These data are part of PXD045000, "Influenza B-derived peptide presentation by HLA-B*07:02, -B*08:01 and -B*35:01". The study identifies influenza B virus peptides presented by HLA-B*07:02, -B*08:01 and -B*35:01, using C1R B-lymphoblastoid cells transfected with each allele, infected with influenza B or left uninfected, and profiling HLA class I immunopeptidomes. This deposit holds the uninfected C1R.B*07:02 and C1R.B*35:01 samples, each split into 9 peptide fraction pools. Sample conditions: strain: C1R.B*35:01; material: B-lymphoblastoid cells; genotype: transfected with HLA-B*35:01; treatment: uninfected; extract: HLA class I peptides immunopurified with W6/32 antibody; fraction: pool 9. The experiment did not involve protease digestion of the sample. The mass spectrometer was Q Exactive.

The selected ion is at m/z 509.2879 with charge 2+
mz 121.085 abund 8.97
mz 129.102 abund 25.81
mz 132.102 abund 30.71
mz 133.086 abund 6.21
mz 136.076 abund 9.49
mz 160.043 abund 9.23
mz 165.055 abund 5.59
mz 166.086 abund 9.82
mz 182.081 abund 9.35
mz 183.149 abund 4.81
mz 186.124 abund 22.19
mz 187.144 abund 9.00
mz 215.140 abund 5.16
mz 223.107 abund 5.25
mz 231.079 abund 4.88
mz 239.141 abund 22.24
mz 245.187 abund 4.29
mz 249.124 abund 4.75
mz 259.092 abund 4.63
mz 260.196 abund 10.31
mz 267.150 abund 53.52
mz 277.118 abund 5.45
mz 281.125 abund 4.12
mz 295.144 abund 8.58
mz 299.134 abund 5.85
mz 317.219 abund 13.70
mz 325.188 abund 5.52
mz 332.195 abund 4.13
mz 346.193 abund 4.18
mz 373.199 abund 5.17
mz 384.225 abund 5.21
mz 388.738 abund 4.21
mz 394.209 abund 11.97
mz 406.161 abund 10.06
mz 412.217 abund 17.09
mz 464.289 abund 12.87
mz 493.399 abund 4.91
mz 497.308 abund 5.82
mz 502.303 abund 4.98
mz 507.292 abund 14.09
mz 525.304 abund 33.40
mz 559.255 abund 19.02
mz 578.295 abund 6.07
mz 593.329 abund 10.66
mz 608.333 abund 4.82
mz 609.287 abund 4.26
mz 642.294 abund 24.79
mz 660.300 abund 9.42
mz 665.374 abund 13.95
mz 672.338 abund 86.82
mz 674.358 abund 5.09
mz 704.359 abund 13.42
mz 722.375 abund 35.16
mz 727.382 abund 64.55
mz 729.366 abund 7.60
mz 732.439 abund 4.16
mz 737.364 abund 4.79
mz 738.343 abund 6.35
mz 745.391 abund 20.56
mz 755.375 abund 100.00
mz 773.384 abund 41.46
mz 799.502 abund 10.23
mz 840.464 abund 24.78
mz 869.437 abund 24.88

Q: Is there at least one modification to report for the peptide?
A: Yes, it is modified: oxidation on M6.

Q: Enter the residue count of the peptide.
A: Residues: 9.

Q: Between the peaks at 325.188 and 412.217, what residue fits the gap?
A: Subtraction gives 87.029, which matches the residue mass of serine (S) (87.032).

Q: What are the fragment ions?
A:
* 132.10 = y1
* 245.19 = y2
* 325.19 = b3
* 412.22 = b4
* 525.30 = b5
* 672.34 = b6
* 773.38 = b7
* 394.21 = b4-18
* 507.29 = b5-18
* 755.38 = b7-18
* 869.44 = b8-17
* 183.15 = a2
* 384.23 = a4
* 497.31 = a5
* 745.39 = a7
* 281.13 = int. PNS-18
* 299.13 = int. PNS
* 559.26 = int. PNSIM[Oxidation]
* 660.30 = int. PNSIM[Oxidation]T

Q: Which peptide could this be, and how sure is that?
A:
  IPNSIM[Oxidation]TIL (very high)